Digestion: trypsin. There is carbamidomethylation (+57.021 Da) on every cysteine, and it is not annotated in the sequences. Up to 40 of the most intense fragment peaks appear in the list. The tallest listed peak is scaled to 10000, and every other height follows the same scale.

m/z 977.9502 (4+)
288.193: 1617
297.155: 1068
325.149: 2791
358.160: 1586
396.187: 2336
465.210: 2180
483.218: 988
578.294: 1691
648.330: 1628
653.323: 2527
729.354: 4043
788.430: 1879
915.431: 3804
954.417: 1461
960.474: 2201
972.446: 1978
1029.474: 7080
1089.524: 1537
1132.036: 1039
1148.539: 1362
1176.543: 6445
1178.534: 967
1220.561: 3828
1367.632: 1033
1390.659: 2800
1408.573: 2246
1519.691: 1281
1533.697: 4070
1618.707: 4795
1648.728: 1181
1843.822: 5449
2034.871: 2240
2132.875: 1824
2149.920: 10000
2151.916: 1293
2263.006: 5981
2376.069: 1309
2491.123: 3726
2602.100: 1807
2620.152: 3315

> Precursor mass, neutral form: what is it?
The calculation (m/z − 1.00728) × 4 returns 3907.772 Da.

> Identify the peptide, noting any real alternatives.
RGEVESAWGGFLEDLINEEEEEGIMEGDGKEEGLR [99%]

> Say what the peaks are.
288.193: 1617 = ?
297.155: 1068 = ?
325.149: 2791 = ?
358.160: 1586 = internal-EVE
396.187: 2336 = ?
465.210: 2180 = ?
483.218: 988 = ?
578.294: 1691 = ?
648.330: 1628 = ?
653.323: 2527 = ?
729.354: 4043 = b7
788.430: 1879 = y7
915.431: 3804 = b8
954.417: 1461 = ?
960.474: 2201 = y9
972.446: 1978 = b9
1029.474: 7080 = b10
1089.524: 1537 = y10
1132.036: 1039 = ?
1148.539: 1362 = ?
1176.543: 6445 = b11
1178.534: 967 = ?
1220.561: 3828 = y11
1367.632: 1033 = ?
1390.659: 2800 = y13
1408.573: 2246 = ?
1519.691: 1281 = y14
1533.697: 4070 = b14
1618.707: 4795 = ?
1648.728: 1181 = y15
1843.822: 5449 = ?
2034.871: 2240 = ?
2132.875: 1824 = y19-17
2149.920: 10000 = y19
2151.916: 1293 = ?
2263.006: 5981 = y20
2376.069: 1309 = y21
2491.123: 3726 = y22
2602.100: 1807 = ?
2620.152: 3315 = y23

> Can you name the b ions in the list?
b7, b8, b9, b10, b11 and b14.